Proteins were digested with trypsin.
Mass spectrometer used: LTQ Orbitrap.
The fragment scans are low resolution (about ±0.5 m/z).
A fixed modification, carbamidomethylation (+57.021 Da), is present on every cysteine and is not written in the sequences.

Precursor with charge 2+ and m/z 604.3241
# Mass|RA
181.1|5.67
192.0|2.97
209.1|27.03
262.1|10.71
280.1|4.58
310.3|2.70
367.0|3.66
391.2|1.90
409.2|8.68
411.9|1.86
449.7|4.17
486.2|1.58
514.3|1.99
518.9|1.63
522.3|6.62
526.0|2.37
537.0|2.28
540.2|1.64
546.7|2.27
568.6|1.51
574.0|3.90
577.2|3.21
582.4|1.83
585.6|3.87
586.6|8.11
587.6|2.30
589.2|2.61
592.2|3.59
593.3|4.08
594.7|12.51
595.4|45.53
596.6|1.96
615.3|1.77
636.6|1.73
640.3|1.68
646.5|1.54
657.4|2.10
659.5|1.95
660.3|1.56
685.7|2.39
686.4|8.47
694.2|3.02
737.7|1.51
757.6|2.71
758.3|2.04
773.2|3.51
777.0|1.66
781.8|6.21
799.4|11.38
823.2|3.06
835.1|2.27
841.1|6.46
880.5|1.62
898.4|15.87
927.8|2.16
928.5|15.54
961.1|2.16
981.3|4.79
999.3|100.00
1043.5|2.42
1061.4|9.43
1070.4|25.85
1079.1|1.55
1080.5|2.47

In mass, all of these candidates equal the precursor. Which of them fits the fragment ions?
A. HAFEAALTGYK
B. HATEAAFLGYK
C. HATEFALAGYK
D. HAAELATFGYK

HAAELATFGYK, labeled D. Count the b and y ions that match: 9 for A, 9 for B, 11 for C and 19 for D.

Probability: 99%
Explained peaks:
- a2, 181.1
- b2-NH3, 192.0
- b2, 209.1
- b3-H2O, 262.1
- b3, 280.1
- y2, 310.3
- b4, 409.2
- b5, 522.3
- b6, 593.3
- prec-H2O++, 595.4
- y6, 686.4
- b7, 694.2
- y7, 799.4
- b9, 898.4
- y8, 928.5
- y9, 999.3
- b10-H2O, 1043.5
- b10, 1061.4
- y10, 1070.4